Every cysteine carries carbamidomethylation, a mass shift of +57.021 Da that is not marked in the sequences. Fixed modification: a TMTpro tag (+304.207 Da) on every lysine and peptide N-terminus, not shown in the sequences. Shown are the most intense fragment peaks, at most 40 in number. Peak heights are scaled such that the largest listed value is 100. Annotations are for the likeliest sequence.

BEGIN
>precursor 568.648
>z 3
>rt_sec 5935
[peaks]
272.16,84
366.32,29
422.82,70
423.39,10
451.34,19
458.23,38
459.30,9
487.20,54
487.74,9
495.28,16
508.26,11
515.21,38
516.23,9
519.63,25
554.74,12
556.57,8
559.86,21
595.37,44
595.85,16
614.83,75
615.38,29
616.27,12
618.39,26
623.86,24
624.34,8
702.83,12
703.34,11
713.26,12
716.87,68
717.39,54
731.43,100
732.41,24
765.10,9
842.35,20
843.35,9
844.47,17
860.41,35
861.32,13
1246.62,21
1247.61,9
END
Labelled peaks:
* 272.16 = y2 +PR
* 458.23 = y3 +W
* 515.21 = y4 +G
* 616.27 = y5 +T
* 366.32 = y6++ +D
* 860.41 = y7 +E
* 618.39 = b3 +IAE
* 731.43 = b4 +L
* 844.47 = b5 +L
* 422.82 = b5++
* 595.37 = b8++ +EDT
* 1246.62 = b9 +G
* 623.86 = b9++
* 716.87 = b10++ +W
* 842.35 = y7-H2O
* 614.83 = b9-H2O++
* 487.20 = y8++ or b6++
* 459.30 = y3 isotope
* 516.23 = y4 isotope
* 732.41 = b4 isotope
* 843.35 = y7-H2O isotope
* 861.32 = y7 isotope
* 1247.61 = b9 isotope
Possible identities:
  IAELLEDTGWPR (very strong, 99%)
Modifications: only the fixed ones
Calculated mass: 1702.9215 Da
Bonds covered: 8 of 11
Species: Streptomyces formicae
Measured neutral mass: 1702.922 Da
Order not fixed by the main ion series: I1-E3, P11-R12

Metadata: Sample species: Streptomyces formicae. Recorded for this sample: material: whole-cell biomass; medium: SFM agar; time: 5 days growth. The digesting enzyme was trypsin. The spectra come from Orbitrap Eclipse, and fragmentation was by CID. Fragment masses are of low resolution, good to about 0.5 m/z.